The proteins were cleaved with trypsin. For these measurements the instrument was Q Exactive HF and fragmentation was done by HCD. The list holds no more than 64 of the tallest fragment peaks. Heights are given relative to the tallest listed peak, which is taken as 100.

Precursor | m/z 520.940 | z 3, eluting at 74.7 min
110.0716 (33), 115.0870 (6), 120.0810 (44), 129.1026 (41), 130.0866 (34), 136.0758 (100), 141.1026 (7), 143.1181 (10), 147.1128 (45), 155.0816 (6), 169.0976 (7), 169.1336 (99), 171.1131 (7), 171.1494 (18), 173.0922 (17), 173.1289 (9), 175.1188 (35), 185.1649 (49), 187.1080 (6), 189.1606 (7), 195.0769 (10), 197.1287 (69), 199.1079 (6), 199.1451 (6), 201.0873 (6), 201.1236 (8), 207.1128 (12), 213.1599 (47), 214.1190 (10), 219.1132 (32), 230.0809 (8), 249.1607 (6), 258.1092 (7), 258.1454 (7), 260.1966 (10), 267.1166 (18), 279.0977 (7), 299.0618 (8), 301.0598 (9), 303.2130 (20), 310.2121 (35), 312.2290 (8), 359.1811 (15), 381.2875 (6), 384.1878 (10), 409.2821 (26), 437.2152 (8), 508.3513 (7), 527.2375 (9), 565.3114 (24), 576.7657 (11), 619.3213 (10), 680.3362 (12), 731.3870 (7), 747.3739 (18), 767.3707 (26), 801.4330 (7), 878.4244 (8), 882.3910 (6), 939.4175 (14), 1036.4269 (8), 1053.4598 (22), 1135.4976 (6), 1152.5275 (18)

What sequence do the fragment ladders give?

In neutral form, the 3+ precursor at m/z 520.940 has a mass of 1559.798 Da.

Take water plus a proton (19.018) as the start and read the y series from the C-terminus:
y1 147.1128: +128.0950 = K
y2 303.2130: +156.1002 = R
y4 565.3114: +262.0984 = possibly D + F, or M + M (order not shown)
y5 680.3362: +115.0248 = D
y6 767.3707: +87.0345 = S
y7 882.3910: +115.0203 = D
y8 939.4175: +57.0265 = G
y9 1053.4598: +114.0423 = N
y10 1152.5275: +99.0677 = V
Beyond the last y ion, up to the whole peptide (MH+): 408.28 = an open gap

The b ladder begins at 1.007 (a proton) and is read from the N-terminus:
b2 197.1287: +196.1214 = possibly P + V (order not shown)
b3 310.2121: +113.0834 = L/I
b4 409.2821: +99.0700 = V
b5 508.3513: +99.0692 = V

That gives (196.1214 Da)LVVNGDSD(262.0984 Da)RK; these steps do not settle the rest. L stands for leucine or isoleucine, which have the same mass.

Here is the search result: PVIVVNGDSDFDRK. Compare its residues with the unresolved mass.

Gap 196.1214 -> PV (196.121)
Gap 262.0984 -> FD (262.095)
The peptide's calculated mass is 1559.794 Da.

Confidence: secure, 99%
Fragment annotation:
120.0810 imm(F)
129.1026 y1-H2O+
130.0866 y1-NH3+
147.1128 y1+
169.1336 a2+
171.1494 internal VV-CO
185.1649 internal VI-CO
197.1287 b2+
199.1451 internal VV
213.1599 internal VI
214.1190 internal VN
303.2130 y2+
310.2121 b3+
312.2290 internal VIV
381.2875 a4+
384.1878 y6++
409.2821 b4+
508.3513 b5+
527.2375 y9++
565.3114 y4+
576.7657 y10++
680.3362 y5+
767.3707 y6+
882.3910 y7+
939.4175 y8+
1036.4269 y9-NH3+
1053.4598 y9+
1135.4976 y10-NH3+
1152.5275 y10+